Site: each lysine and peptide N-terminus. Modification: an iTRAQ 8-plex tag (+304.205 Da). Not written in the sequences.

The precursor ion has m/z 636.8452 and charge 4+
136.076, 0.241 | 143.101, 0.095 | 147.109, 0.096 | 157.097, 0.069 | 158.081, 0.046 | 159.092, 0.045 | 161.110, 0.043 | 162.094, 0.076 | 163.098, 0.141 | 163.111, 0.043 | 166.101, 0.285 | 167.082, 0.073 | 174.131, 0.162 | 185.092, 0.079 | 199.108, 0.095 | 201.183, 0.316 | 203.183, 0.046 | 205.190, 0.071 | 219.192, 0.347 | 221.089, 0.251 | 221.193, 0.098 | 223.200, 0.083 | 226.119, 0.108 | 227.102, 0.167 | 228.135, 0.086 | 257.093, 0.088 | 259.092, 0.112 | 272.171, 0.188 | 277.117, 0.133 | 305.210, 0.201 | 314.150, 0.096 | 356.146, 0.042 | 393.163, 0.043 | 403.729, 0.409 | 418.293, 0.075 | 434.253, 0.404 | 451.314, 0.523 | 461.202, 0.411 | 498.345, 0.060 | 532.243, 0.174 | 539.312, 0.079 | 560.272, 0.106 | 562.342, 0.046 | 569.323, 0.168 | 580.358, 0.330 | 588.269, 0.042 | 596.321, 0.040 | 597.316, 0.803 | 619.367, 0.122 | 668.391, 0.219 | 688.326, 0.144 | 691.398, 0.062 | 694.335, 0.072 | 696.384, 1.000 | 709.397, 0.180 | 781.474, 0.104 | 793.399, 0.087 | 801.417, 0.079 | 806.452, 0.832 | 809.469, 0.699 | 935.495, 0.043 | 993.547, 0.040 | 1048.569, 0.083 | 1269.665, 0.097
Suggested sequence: EYVLPSFEVQLEPEEK
Assignment confidence: 0.99
Alternative assignments: none close
Modifications: only the fixed ones
Precursor error: -4.1 ppm
Bond coverage: 12 of 15
Taxon: Bos taurus
Neutral mass: 2543.352 Da
Order taken from the database: P5-S6, F7-E8, V9-Q10
Peak identities:
ion	m/z
y1	451.314
y2	580.358
y3	709.397
y4	806.452
y4 2+	403.729
y5	935.495
y6	1048.569
b1	434.253
b2	597.316
b3	696.384
b4	809.469
b6	993.547
b8	1269.665
y2-H2O	562.342
a2	569.323
a3	668.391
a4	781.474
int. PS-CO	157.097
int. PS-H2O	167.082
int. PS	185.092
int. EP-CO	199.108
int. EP	227.102
int. VQ	228.135
int. EE	259.092
int. FE	277.117
int. EPE	356.146
int. PSFE	461.202
int. PSFEV	560.272
int. PSFEVQ	688.326
imm. Y	136.076
tag ion	305.210

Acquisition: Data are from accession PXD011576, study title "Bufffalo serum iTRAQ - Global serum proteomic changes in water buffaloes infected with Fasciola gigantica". The sample is from Bos taurus. Sample details: material: serum; extract: abundant protein depletion (ProteoMiner), tryptic peptides. The digestion used trypsin. Acquisition: HCD on LTQ Orbitrap.